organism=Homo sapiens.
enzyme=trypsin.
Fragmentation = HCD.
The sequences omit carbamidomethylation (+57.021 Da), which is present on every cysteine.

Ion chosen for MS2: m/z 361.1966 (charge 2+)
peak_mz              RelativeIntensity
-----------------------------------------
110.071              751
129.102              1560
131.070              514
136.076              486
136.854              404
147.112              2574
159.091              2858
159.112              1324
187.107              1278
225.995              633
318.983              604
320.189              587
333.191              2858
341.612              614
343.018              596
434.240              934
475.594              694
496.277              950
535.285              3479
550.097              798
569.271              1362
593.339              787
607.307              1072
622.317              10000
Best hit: VSTTWK (prob. 0.99)
Modifications: none
Error: -2.8 ppm
Share of listed intensity explained: 71%
Source protein: F-box only protein 5 (FBXO5, Q9UKT4)
Protein positions: 277-282
Organism: Homo sapiens
Order taken from the database: none
What each peak is:
622.32,y5
535.29,y4
159.09,imm W
333.19,y2
147.11,y1
129.10,y1-H2O
159.11,a2
187.11,b2
434.24,y3